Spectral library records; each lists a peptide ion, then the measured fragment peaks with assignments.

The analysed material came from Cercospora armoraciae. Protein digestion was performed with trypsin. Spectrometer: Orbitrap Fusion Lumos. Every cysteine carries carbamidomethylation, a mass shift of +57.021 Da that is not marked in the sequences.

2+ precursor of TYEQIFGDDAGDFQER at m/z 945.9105
```text
120.081:0.21 (imm(F))
129.073:0.14
136.076:0.28 (imm(Y))
141.066:0.03
147.090:0.09
159.084:0.08
173.080:0.07
175.119:0.27 (y1)
187.071:0.05 (internal DA)
197.130:0.05
201.088:0.05
205.149:0.05
212.103:0.14
214.155:0.06 (internal QI-CO)
228.134:0.03
232.141:0.22
237.124:1.00 (a2)
240.097:0.31 (internal EQ-H2O)
241.082:0.03
242.151:0.05 (internal QI)
258.108:0.54 (internal EQ)
259.125:0.06
262.141:0.04
265.118:0.50 (b2)
288.105:0.08
293.113:0.05 (internal YE)
304.162:0.03 (y2)
313.153:0.03
325.187:0.14
326.169:0.04
333.179:0.12
341.146:0.07
343.196:0.04
353.182:0.07 (internal EQI-H2O)
359.157:0.05
371.193:0.04 (internal EQI)
376.152:0.12 (b3-H2O)
380.157:0.04
385.173:0.06
390.212:0.04
394.161:0.31 (b3)
411.188:0.16
412.183:0.14
421.173:0.15 (internal YEQ)
430.191:0.14
432.221:0.04 (y3)
434.198:0.03
454.232:0.04
455.230:0.04
497.278:0.04
498.255:0.03
503.295:0.04
504.207:0.04 (b4-H2O)
505.235:0.04
522.220:0.22 (b4)
526.224:0.04
527.203:0.05
562.252:0.04
579.288:0.60 (y4)
590.279:0.06
604.340:0.32
606.285:0.07
607.311:0.03 (a5)
616.297:0.05
617.291:0.05 (b5-H2O)
635.303:0.05 (b5)
683.332:0.05
684.213:0.04
694.317:0.07 (y5)
719.368:0.44
741.704:0.04
742.839:0.25
743.985:0.04
751.333:0.23 (y6)
752.350:0.05
757.229:0.04
775.246:0.05
822.375:0.60 (y7)
832.455:0.07
847.428:0.05
866.247:0.28
888.398:0.05
894.328:0.05
903.488:0.05
937.405:0.37 (y8)
938.331:0.59
974.522:0.19
1043.543:0.71
1052.429:0.07 (y9)
1109.449:0.68 (y10)
1189.668:0.05
1190.630:0.19
1215.621:0.05
1256.517:0.93 (y11)
1275.818:0.04
1291.665:0.13
1348.678:0.33
1369.606:0.17 (y12)
1480.678:0.05
1865.072:0.05
```
Estimated probability: 99%

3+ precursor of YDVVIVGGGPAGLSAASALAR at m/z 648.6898
```text
115.087:0.03
116.071:0.01
128.038:0.01
129.102:0.02
130.077:0.03
131.081:0.05 (internal SA-CO)
133.238:0.01
136.075:0.15 (imm(Y))
141.102:0.03 (internal PA-CO)
143.118:0.04
155.082:0.02 (internal GP)
158.092:0.02 (y1-NH3)
159.077:0.04 (internal SA)
169.097:0.04 (internal PA)
171.149:0.02 (internal VV-CO)
172.108:0.03
175.119:0.20 (y1)
185.155:0.14
187.108:0.02 (internal DV-CO)
199.144:0.04 (internal VV)
212.103:0.04 (internal GGP)
213.160:0.09 (internal VI)
215.102:0.03 (internal DV)
217.345:0.02
226.119:0.04 (internal GPA)
229.129:0.04 (y2-NH3)
230.113:0.04 (internal SAA)
233.094:0.03
243.145:0.02
246.156:0.09 (y2)
251.102:0.04 (a2)
254.149:0.02
255.144:0.03
279.097:0.35 (b2)
283.139:0.04 (internal GGPA)
295.140:0.03
311.208:0.03
312.199:0.05
314.171:0.12 (internal DVV)
315.206:0.03
332.160:0.02
339.203:0.03 (internal PAGL)
340.162:0.13
343.198:0.03 (internal LSAA)
350.170:0.04 (a3)
352.161:0.02
359.238:0.11 (y3)
378.166:0.50 (b3)
392.181:0.04
397.184:0.10
427.255:0.04 (internal DVVI)
430.279:0.18 (y4)
432.220:0.02
449.240:0.11 (a4)
451.228:0.02
463.251:0.03
477.236:0.21 (b4)
482.272:0.04
491.250:0.09
510.268:0.04
517.309:0.41 (y5)
545.297:0.04
562.334:0.03
576.305:0.02
588.346:0.52 (y6)
590.320:0.12 (b5)
609.333:0.03
659.383:0.44 (y7)
689.382:0.03 (b6)
728.413:0.03 (y8-H2O)
741.818:0.04
742.877:0.17
743.960:0.04
746.414:1.00 (b7)
859.496:0.16 (y9)
860.482:0.09
861.469:0.03
898.523:0.03
916.519:0.38 (y10)
987.556:0.12 (y11)
1018.528:0.03
1085.600:0.04
1255.670:0.09 (y15)
```
Estimated probability: 99%

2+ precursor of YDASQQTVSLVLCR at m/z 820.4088
```text
113.071:0.02
120.081:0.07
129.096:0.11
130.077:0.04
131.081:0.06
133.043:0.05 (imm(C(cam)))
136.076:0.37 (imm(Y))
141.068:0.23
147.107:0.09
155.082:0.04
158.093:0.06 (y1-NH3)
159.083:0.21
167.082:0.08
169.049:0.04
171.113:0.05
173.110:0.02
175.118:0.28 (y1)
181.080:0.05
183.146:0.10
187.078:0.07
198.087:0.05 (internal SQ-H2O)
199.099:0.07
201.106:0.03
212.103:0.12 (internal QT-H2O)
213.096:0.03
216.099:0.13 (internal SQ)
226.119:0.06
230.113:0.03 (internal QT)
231.113:0.06
233.095:0.12
239.115:0.04
240.098:0.05
242.114:0.05
248.119:0.03
251.103:0.19 (a2)
256.091:0.04
257.136:0.08
262.139:0.11
269.124:0.02 (internal ASQ-H2O)
274.175:0.28
275.191:0.03
279.097:0.68 (b2)
280.111:0.08
287.135:0.04 (internal ASQ)
300.178:0.04
318.123:0.11 (y2-NH3)
323.134:0.05
333.177:0.14
335.150:0.21 (y2)
341.147:0.05
344.155:0.05 (internal SQQ)
350.135:0.26 (b3)
391.161:0.04
392.149:0.02
401.145:0.02
403.217:0.06
419.155:0.09 (b4-H2O)
422.205:0.04
431.207:0.11 (y3-NH3)
437.167:0.06 (b4)
446.261:0.09
448.227:0.46
474.266:0.05 (y8++)
476.175:0.02
502.193:0.02
517.299:0.05
529.296:0.05 (y9-H2O++)
547.290:0.30
548.283:0.06
561.299:0.19
565.228:0.03 (b5)
584.817:0.02
593.326:0.06 (y10-H2O++)
660.377:0.20
661.389:0.05
704.307:0.05
721.329:0.49
723.325:0.05
727.811:0.12
741.925:0.03
743.035:0.07
747.418:1.00 (y6)
834.411:0.06
846.487:0.53 (y7)
929.526:0.04 (y8-H2O)
931.467:0.15
947.534:0.85 (y8)
949.528:0.04
1018.507:0.02
1057.584:0.10 (y9-H2O)
1058.574:0.18 (y9-NH3)
1075.594:0.54 (y9)
1169.616:0.03
1172.578:0.11
1186.633:0.11 (y10-NH3)
1187.618:0.03
1203.650:0.16 (y10)
1273.663:0.05 (y11-NH3)
1290.689:0.15 (y11)
1361.721:0.04 (y12)
```
Estimated probability: 99%